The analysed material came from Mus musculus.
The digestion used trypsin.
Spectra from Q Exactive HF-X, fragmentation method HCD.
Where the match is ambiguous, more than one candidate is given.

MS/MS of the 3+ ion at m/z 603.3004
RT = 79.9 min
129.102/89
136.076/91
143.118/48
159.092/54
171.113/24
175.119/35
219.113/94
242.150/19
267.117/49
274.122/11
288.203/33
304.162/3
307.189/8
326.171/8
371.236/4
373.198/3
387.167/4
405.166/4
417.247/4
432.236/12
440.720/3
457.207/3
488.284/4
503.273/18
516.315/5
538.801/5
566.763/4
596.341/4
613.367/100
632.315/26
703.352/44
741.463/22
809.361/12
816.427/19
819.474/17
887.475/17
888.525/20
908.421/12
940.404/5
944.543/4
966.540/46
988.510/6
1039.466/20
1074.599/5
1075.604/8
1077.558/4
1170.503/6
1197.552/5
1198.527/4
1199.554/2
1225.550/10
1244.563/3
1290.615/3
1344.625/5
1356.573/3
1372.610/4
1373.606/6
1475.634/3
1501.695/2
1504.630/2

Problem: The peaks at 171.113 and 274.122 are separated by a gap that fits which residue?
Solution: That is a gap of 103.009, so it matches cysteine (C) (residue mass 103.009).

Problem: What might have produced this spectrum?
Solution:
* AVCMLSNTTAIAEAWAR | almost certain

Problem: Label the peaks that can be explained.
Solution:
ion	m/z
y1	175.119
y3	432.236
y4	503.273
y5	632.315
y6	703.352
y8	887.475
b2	171.113
b3	274.122
b4	405.166
a2	143.118
EAW internal	387.167
immonium W	159.092
Looks chimeric with: YMFFNREDVMWFKPVELR (4+), giving y2 288.203, y3 417.247, y4 516.315, y5 613.367, y6 741.463, y7 888.525